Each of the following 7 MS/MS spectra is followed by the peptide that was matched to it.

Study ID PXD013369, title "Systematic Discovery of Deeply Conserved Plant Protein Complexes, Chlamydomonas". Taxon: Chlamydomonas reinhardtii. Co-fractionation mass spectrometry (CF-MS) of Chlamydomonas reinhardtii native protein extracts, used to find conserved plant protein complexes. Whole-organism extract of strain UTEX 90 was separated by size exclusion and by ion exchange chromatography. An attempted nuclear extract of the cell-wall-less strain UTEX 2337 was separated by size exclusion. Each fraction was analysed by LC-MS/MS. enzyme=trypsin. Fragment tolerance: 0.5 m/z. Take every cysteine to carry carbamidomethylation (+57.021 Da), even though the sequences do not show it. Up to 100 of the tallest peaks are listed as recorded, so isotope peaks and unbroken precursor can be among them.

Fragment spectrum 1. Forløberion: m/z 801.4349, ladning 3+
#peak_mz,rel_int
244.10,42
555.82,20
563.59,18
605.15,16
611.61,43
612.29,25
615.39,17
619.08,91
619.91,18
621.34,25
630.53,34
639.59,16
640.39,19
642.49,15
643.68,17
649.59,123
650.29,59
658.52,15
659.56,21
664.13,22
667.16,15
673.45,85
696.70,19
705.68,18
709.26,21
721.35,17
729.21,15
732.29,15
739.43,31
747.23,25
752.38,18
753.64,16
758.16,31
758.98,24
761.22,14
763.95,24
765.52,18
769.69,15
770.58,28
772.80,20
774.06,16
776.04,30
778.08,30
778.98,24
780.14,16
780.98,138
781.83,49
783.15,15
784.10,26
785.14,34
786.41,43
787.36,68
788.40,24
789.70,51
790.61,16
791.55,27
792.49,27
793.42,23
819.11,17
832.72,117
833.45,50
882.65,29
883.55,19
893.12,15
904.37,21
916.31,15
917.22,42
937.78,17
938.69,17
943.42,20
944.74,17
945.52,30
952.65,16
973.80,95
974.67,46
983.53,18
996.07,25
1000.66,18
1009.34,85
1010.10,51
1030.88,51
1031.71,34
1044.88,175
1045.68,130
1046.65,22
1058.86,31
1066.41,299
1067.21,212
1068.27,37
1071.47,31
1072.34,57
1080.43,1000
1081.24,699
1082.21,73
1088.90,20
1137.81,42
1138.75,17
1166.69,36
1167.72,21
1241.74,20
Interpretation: LPAGGSRPTTAARPSTAAPAGGAAAPK (secure)
Modifications: none
Molecular formula: C102H172N34O33
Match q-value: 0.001
Precursor neutral mass: 2401.283 Da
Order not fixed by the main ion series: L1-R7, P8-R13, P14-A18, P19-G22, P26-K27
Assigned peaks:
244.10	y2
619.08	b13^2
621.34	b7-H2O
649.59	b22^3
673.45	b23^3
739.43	y9
832.72	b18^2
882.65	y20^2
973.80	b22^2
1009.34	b23^2 or b11
1044.88	b24^2
1080.43	b12 or b25^2
1166.69	y14
1167.72	y14 isotope

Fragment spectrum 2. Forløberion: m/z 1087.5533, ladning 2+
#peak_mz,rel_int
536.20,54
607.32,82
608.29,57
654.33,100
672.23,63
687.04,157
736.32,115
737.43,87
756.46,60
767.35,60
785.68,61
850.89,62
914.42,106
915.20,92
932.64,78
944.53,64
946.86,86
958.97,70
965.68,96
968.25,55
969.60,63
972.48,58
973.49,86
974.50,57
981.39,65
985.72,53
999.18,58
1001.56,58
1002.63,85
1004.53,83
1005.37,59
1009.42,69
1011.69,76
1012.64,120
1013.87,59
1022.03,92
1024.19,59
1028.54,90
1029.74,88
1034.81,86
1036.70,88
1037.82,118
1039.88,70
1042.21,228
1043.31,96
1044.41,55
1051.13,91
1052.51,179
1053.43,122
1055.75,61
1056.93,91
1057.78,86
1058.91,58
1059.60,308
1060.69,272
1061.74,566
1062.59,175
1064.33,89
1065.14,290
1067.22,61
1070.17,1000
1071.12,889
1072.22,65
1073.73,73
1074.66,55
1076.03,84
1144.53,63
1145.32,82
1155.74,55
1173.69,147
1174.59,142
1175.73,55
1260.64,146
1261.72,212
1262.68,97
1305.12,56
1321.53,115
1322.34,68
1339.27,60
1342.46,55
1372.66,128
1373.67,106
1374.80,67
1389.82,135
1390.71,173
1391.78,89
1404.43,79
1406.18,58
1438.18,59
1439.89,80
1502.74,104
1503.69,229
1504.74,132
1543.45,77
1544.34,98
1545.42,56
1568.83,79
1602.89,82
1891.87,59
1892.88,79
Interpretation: SVEEQVLESNPLLEAFGNAK (probable)
Modifications: none
Molecular formula: C95H152N24O34
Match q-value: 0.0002
Precursor neutral mass: 2173.092 Da
Order not fixed by the main ion series: S1-V6, P11-L13, F16-K20
Assigned peaks:
536.20	y5
607.32	y6
654.33	b6-H2O
672.23	b6
736.32	y7
767.35	b7-H2O
914.42	b8
944.53	y9-H2O
973.49	a9
1001.56	b9
1059.60	y10
1155.74	y11-H2O
1173.69	y11
1260.64	y12
1372.66	y13-NH3
1373.67	y13-NH3 isotope
1389.82	y13
1502.74	y14

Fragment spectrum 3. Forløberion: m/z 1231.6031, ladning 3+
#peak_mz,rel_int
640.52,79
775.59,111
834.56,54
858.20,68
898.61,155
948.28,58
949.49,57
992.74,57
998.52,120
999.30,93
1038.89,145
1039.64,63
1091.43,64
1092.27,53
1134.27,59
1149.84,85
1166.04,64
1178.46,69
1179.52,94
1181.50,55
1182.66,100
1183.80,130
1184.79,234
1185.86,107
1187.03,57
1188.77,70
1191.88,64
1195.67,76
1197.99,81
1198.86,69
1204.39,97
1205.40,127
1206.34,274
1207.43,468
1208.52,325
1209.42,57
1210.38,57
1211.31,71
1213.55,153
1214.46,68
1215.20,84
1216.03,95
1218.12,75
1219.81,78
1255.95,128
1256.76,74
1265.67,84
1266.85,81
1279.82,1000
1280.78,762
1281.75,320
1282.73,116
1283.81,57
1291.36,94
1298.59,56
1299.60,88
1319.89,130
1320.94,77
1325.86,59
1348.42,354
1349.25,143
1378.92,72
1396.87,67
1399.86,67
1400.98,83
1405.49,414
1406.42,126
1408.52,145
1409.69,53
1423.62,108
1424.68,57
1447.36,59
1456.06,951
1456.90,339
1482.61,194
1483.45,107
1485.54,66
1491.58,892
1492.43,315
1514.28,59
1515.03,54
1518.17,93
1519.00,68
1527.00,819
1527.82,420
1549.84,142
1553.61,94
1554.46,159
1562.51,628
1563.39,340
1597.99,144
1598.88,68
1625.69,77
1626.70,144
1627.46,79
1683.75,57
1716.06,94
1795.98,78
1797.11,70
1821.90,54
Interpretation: LDVNGAAAATNGGAAAGESVTVFVGNLSWSASEDDIKK (secure)
Modifications: none
Molecular formula: C158H250N44O58
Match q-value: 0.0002
Precursor neutral mass: 3691.787 Da
Order not fixed by the main ion series: L1-N4, G17-V22, F23-V24, G25-L27, W29-A31, S32-K38
Assigned peaks:
775.59	y14^2
834.56	y7
898.61	y16^2
998.52	b11
1178.46	y10
1184.79	y22^2
1255.95	y24^2
1265.67	y11
1266.85	y11 isotope
1291.36	y25^2
1319.89	y26^2
1348.42	y27^2
1405.49	y28^2
1456.06	y29^2
1491.58	y30^2
1527.00	y31^2
1549.84	y14
1562.51	y32^2
1597.99	y33^2
1626.70	y34^2
1795.98	y16
1797.11	y16 isotope

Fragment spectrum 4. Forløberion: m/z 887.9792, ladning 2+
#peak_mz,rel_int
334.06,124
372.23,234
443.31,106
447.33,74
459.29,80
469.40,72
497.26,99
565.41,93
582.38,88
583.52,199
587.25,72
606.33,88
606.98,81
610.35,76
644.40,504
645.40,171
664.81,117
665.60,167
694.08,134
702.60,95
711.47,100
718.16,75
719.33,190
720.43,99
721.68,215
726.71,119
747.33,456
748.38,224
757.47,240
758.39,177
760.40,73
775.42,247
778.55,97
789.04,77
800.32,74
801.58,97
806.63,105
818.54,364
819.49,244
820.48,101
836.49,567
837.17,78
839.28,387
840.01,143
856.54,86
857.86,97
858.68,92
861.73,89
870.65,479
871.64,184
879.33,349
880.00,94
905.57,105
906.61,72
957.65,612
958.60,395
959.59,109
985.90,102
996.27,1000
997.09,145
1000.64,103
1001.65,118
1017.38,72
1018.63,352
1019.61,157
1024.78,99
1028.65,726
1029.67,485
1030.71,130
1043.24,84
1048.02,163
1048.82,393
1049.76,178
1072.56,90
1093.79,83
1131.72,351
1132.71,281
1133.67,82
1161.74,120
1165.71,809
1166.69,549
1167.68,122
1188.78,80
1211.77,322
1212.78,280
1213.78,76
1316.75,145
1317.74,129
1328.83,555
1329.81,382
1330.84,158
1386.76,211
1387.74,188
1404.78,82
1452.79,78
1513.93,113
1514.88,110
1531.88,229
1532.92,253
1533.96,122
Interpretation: YGLIYHASLIGQSQPK (secure)
Modifications: none
Molecular formula: C82H127N21O23
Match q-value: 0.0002
Precursor neutral mass: 1773.944 Da
Order not fixed by the main ion series: Y1-L3, P15-K16
Assigned peaks:
372.23	y3
447.33	b4
459.29	y4
582.38	a5
583.52	y11^2
587.25	y5
610.35	b5
644.40	y6
645.40	y6 isotope
721.68	y13^2
747.33	b6
748.38	b6 isotope
757.47	y7
818.54	b7
819.49	b7 isotope
870.65	y8
871.64	y8 isotope
879.33	prec-H2O^2
905.57	b8
906.61	b8 isotope
957.65	y9
958.60	y9 isotope
1000.64	b9-H2O
1018.63	b9
1019.61	b9 isotope
1028.65	y10
1029.67	y10 isotope
1131.72	b10
1132.71	b10 isotope
1165.71	y11
1166.69	y11 isotope
1188.78	b11
1316.75	b12
1317.74	b12 isotope
1328.83	y12
1329.81	y12 isotope
1386.76	b13-NH3
1387.74	b13-NH3 isotope
1513.93	b14-H2O
1531.88	b14
1532.92	b14 isotope

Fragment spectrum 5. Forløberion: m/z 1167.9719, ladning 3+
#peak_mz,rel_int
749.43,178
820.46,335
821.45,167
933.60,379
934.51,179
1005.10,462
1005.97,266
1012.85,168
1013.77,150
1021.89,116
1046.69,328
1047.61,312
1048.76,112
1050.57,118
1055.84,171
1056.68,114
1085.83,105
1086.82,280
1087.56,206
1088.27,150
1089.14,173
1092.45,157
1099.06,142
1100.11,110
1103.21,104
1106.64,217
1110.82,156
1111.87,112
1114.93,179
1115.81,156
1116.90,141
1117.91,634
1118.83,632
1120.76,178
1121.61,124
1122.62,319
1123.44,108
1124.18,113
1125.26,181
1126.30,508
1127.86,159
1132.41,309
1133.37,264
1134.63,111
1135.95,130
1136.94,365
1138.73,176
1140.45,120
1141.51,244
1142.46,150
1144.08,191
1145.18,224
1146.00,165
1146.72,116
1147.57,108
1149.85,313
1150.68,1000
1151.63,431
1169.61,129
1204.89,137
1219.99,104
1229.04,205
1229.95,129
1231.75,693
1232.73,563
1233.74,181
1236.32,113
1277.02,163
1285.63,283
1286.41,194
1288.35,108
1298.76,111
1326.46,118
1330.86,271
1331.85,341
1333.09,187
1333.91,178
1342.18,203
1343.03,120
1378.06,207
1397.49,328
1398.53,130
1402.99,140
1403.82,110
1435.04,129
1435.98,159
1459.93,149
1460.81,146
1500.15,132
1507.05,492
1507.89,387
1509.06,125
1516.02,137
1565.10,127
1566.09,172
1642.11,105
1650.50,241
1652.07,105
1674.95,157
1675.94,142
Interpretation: LKPYQLVGINYLLQLASQEVGGAILADEMGLGK (secure)
Modifications: none
Molecular formula: C159H261N39O47S
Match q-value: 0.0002
Precursor neutral mass: 3500.894 Da
Order not fixed by the main ion series: L1-L12, Q14-A16, S17-Q18, G21-A23, E28-M29, G30-K33
Assigned peaks:
749.43	y7
820.46	y8
821.45	y8 isotope
933.60	y9
934.51	y9 isotope
1046.69	y10
1050.57	y21^2
1086.82	b19^2
1229.04	b23^2
1231.75	y13
1232.73	y13 isotope
1285.63	b24^2
1330.86	y14
1402.99	b12
1403.82	b12 isotope
1435.04	b27^2
1459.93	y15
1460.81	y15 isotope
1516.02	b13
1565.10	b29^2
1674.95	y17
1675.94	y17 isotope

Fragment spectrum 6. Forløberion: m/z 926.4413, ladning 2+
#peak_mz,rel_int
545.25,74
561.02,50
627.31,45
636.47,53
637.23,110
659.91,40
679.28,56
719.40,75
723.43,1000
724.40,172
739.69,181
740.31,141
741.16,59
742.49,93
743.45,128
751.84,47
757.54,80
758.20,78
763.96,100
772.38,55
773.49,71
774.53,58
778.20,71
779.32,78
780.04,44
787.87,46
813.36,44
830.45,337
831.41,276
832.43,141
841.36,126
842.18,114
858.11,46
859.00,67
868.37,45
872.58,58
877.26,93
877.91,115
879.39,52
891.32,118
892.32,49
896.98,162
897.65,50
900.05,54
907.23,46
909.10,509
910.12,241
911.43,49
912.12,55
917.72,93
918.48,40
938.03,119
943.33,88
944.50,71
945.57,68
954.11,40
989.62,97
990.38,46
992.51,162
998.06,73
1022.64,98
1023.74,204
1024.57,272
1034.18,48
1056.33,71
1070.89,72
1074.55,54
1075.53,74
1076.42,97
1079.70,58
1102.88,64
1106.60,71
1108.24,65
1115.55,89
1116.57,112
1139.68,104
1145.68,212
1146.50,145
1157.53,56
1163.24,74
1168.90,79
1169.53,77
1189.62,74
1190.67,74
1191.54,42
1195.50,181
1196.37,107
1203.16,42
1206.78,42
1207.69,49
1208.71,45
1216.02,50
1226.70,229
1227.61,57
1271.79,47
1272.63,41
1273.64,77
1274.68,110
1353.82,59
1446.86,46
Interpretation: VPDSTYDMIGGAEQQIK (probable)
Modifications: none
Molecular formula: C79H126N20O29S
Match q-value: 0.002
Precursor neutral mass: 1850.868 Da
Order not fixed by the main ion series: P2-D7, G11-K17
Assigned peaks:
627.31	y5-H2O
773.49	y7
778.20	b7
830.45	y8
877.26	y16^2
891.32	b8-H2O
892.32	b8-H2O isotope
909.10	b8
910.12	b8 isotope
917.72	prec-H2O^2
943.33	y9
1022.64	b9
1074.55	y10

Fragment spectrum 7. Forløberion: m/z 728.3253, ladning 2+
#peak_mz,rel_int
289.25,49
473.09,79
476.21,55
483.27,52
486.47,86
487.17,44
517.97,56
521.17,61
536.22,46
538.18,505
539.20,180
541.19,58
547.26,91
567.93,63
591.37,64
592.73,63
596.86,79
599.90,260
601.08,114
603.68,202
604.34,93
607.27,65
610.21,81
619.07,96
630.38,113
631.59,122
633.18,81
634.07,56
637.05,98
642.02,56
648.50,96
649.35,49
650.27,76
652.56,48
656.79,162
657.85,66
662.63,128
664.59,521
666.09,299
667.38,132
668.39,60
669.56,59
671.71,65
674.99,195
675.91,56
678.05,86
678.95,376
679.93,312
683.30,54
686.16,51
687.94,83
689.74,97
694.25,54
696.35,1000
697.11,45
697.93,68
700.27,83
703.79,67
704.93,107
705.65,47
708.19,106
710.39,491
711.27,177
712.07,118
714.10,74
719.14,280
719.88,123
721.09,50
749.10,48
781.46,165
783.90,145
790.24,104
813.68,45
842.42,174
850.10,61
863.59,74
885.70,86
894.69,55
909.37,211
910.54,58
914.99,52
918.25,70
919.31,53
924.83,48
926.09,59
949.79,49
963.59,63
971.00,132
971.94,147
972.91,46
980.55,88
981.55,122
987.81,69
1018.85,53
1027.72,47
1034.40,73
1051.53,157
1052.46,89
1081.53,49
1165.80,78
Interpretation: AWM(ox)AAQDQPHER (secure)
Modifications: oxidation on M3
Molecular formula: C61H90N20O20S
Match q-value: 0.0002
Precursor neutral mass: 1454.636 Da
Order not fixed by the main ion series: A1-W2, P9-R12
Assigned peaks:
476.21	b4
521.17	y4-NH3
538.18	y4
539.20	y4 isotope
547.26	b5
599.90	y10^2
666.09	y5
719.14	prec-H2O^2
781.46	y6
790.24	b7
909.37	y7
910.54	y7 isotope
918.25	b8
980.55	y8
1034.40	y9-NH3
1051.53	y9
1052.46	y9 isotope